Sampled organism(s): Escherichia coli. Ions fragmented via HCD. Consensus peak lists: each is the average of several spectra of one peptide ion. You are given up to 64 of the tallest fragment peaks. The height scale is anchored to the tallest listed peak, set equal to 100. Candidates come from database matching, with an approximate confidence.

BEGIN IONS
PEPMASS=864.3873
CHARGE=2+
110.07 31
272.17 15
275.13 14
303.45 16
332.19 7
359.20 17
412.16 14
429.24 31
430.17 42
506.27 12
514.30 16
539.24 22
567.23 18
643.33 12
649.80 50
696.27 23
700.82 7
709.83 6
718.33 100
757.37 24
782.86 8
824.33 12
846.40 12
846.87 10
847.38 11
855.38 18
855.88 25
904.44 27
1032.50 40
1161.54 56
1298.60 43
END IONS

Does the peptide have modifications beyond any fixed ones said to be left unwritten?
The answer is no.

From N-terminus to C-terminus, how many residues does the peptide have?
14 amino acid residues.

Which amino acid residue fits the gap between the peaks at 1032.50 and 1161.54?
The spacing comes out at 129.04. That corresponds to glutamate (E), residue mass 129.04.

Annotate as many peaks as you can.
110.07 [immonium H] | 272.17 [y2] | 275.13 [internal HH] | 359.20 [y3] | 412.16 [b3-H2O] | 430.17 [b3] | 506.27 [y4] | 539.24 [a4] | 567.23 [b4] | 643.33 [y5] | 649.80 [y11^2+] | 696.27 [b5] | 709.83 [y12-NH3^2+] | 718.33 [y12^2+] | 757.37 [y7] | 782.86 [y13^2+] | 824.33 [b6] | 855.38 [parent-H2O^2+] | 855.88 [parent-NH3^2+] | 904.44 [y8] | 1032.50 [y9] | 1161.54 [y10] | 1298.60 [y11]

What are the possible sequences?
{"YEHHEQFGGHFSPR": "99%"}